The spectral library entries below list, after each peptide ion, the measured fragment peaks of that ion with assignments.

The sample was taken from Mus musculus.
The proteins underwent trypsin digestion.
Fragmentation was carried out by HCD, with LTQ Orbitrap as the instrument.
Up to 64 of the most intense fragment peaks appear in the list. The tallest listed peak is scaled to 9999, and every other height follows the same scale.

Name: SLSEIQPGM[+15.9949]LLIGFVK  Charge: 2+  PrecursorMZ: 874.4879
mz:110.07; i:715
mz:112.05; i:2038
mz:120.08; i:1218; annotation:imm F
mz:125.11; i:416
mz:126.05; i:418
mz:129.10; i:652; annotation:y1-H2O
mz:130.09; i:570; annotation:y1-NH3
mz:136.06; i:2636
mz:136.08; i:3620
mz:137.18; i:396
mz:147.11; i:478; annotation:y1
mz:152.05; i:498
mz:152.06; i:7006
mz:159.09; i:741
mz:161.70; i:444
mz:169.75; i:509
mz:173.13; i:4685; annotation:a2
mz:176.66; i:488
mz:177.10; i:521
mz:178.28; i:9999
mz:178.29; i:3635
mz:183.15; i:707
mz:185.09; i:854
mz:185.13; i:584
mz:199.07; i:2031
mz:201.12; i:3811; annotation:b2
mz:210.81; i:558
mz:217.08; i:3913
mz:242.15; i:642
mz:246.18; i:726; annotation:y2
mz:270.15; i:3684; annotation:b3-H2O
mz:288.05; i:616
mz:288.16; i:928; annotation:b3
mz:302.12; i:834; annotation:int(PGM[+15.9949])
mz:312.05; i:795
mz:330.17; i:871; annotation:int(LSE)
mz:399.19; i:3239; annotation:b4-H2O
mz:415.20; i:966; annotation:int(PGM[+15.9949]L)
mz:417.20; i:2068; annotation:b4
mz:450.27; i:3210; annotation:y4
mz:464.29; i:2527
mz:487.34; i:687
mz:500.29; i:729
mz:502.29; i:753
mz:526.23; i:962
mz:528.28; i:2308; annotation:int(PGM[+15.9949]LL)
mz:563.36; i:1191; annotation:y5
mz:676.44; i:875; annotation:y6
mz:725.29; i:638
mz:825.90; i:1021
mz:929.58; i:846; annotation:y9-CH4SO
mz:1009.50; i:2425
mz:1026.64; i:4882; annotation:y10-CH4SO
mz:1090.63; i:3130; annotation:y10
mz:1137.67; i:923
mz:1183.57; i:1105
mz:1553.75; i:1027
Conf.: 0.98

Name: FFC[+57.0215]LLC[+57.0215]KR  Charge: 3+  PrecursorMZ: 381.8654
mz:110.07; i:1235
mz:120.08; i:9999; annotation:imm F
mz:123.12; i:186
mz:129.10; i:1965
mz:130.09; i:689
mz:133.04; i:481; annotation:imm C(cam)
mz:136.08; i:1722
mz:140.14; i:194
mz:141.10; i:139
mz:147.11; i:782
mz:152.06; i:1061
mz:155.12; i:152
mz:159.09; i:525
mz:165.10; i:1228
mz:170.06; i:446
mz:171.11; i:231
mz:173.13; i:628
mz:175.12; i:1741; annotation:y1
mz:178.27; i:210
mz:178.28; i:680
mz:183.11; i:204
mz:186.12; i:146
mz:191.12; i:554
mz:197.13; i:196
mz:199.18; i:159
mz:201.12; i:403
mz:202.11; i:187
mz:205.06; i:240
mz:207.11; i:206
mz:217.10; i:137
mz:227.08; i:693
mz:232.11; i:158
mz:233.11; i:176
mz:244.17; i:206
mz:246.13; i:1279
mz:251.15; i:162
mz:254.65; i:156
mz:260.20; i:562
mz:263.10; i:207
mz:267.15; i:228; annotation:a2
mz:271.13; i:144
mz:283.14; i:181
mz:284.68; i:140
mz:286.19; i:204; annotation:y2-NH3
mz:303.21; i:236; annotation:y2
mz:303.95; i:139
mz:308.11; i:574; annotation:int(FC[+57.0215])
mz:310.16; i:1598
mz:358.70; i:390
mz:364.13; i:205
mz:391.16; i:209
mz:425.23; i:229; annotation:y6^2
mz:446.22; i:217; annotation:y3-NH3
mz:463.24; i:1227; annotation:y3
mz:471.73; i:559
mz:477.24; i:247
mz:576.33; i:1888; annotation:y4
mz:650.35; i:748
mz:672.39; i:164; annotation:y5-NH3
mz:689.41; i:1694; annotation:y5
mz:701.47; i:131
mz:849.45; i:546; annotation:y6
mz:1038.73; i:136
mz:1047.61; i:130
Conf.: 0.99

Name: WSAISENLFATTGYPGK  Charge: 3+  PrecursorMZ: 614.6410
mz:110.07; i:180
mz:120.08; i:7602; annotation:imm F
mz:129.10; i:1634; annotation:y1-H2O
mz:130.07; i:767
mz:130.09; i:318; annotation:y1-NH3
mz:132.08; i:248
mz:136.08; i:2951; annotation:imm Y
mz:147.11; i:1041; annotation:y1
mz:152.06; i:769
mz:155.08; i:505; annotation:int(PG)
mz:157.06; i:191
mz:159.08; i:223; annotation:int(SA)
mz:159.09; i:1875; annotation:imm W
mz:173.09; i:269; annotation:int(AT)
mz:175.12; i:287
mz:178.28; i:3232
mz:191.12; i:324
mz:193.10; i:258
mz:199.18; i:201
mz:202.08; i:175
mz:203.10; i:186; annotation:int(TT)
mz:204.13; i:1509; annotation:y2
mz:227.09; i:183
mz:233.16; i:518; annotation:int(LF-CO)
mz:235.11; i:279
mz:256.11; i:330; annotation:b2-H2O
mz:257.09; i:314
mz:260.13; i:182; annotation:int(TTG)
mz:261.16; i:183; annotation:int(LF)
mz:274.12; i:565; annotation:b2
mz:283.18; i:726; annotation:y3-H2O
mz:301.19; i:9999; annotation:y3
mz:302.15; i:680
mz:303.13; i:221
mz:310.16; i:1350
mz:313.15; i:277
mz:322.14; i:208; annotation:int(TGY)
mz:327.15; i:1399; annotation:b3-H2O
mz:331.13; i:1199; annotation:int(SEN)
mz:345.15; i:624; annotation:b3
mz:395.19; i:222
mz:413.22; i:228
mz:430.24; i:589; annotation:a4
mz:441.21; i:225
mz:444.21; i:652; annotation:int(ISEN)
mz:458.24; i:560; annotation:b4
mz:464.25; i:878; annotation:y4
mz:499.26; i:177
mz:521.27; i:1249; annotation:y5
mz:585.26; i:198
mz:622.32; i:1122; annotation:y6
mz:630.29; i:265
mz:636.37; i:192
mz:674.32; i:211; annotation:b6
mz:715.36; i:229
mz:723.36; i:1911; annotation:y7
mz:770.35; i:209; annotation:b7-H2O
mz:771.33; i:821; annotation:b7-NH3
mz:776.40; i:525; annotation:y8-H2O
mz:788.36; i:708; annotation:b7
mz:794.40; i:1975; annotation:y8
mz:901.44; i:671; annotation:b8
mz:902.53; i:196
mz:941.47; i:1078; annotation:y9
Conf.: 0.99